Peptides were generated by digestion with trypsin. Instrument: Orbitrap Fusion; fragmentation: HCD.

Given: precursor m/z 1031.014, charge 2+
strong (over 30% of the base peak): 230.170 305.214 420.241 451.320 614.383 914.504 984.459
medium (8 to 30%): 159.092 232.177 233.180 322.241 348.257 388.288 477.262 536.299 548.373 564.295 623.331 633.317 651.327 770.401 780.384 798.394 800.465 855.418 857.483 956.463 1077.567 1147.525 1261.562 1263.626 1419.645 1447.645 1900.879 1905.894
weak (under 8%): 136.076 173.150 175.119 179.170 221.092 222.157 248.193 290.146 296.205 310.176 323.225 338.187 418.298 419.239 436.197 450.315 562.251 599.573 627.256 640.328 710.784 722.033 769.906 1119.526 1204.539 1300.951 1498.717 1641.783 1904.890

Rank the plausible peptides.
[TMTpro]-DGSSFGEYGGWYK[TMTpro]
Confidence: 0.99

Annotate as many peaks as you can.
  451.320 y1
  614.383 y2
  800.465 y3
  857.483 y4
  914.504 y5
  1077.567 y6
  1263.626 y8
  1641.783 y12
  420.241 b1
  477.262 b2
  564.295 b3
  651.327 b4
  798.394 b5
  855.418 b6
  984.459 b7
  1147.525 b8
  1204.539 b9
  1261.562 b10
  1447.645 b11
  633.317 b4-H2O
  780.384 b5-H2O
  536.299 a3
  623.331 a4
  770.401 a5
  956.463 a7
  1119.526 a8
  1419.645 a11
  221.092 internal YG
  136.076 Y immonium
  159.092 W immonium
  305.214 tag ion

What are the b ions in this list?
b1, b2, b3, b4, b5, b6, b7, b8, b9, b10 and b11.

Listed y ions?
y1, y2, y3, y4, y5, y6, y8 and y12.

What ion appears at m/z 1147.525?
m/z 1147.525 is b8: the first 8 residues (DGSSFGEY), charge 1+.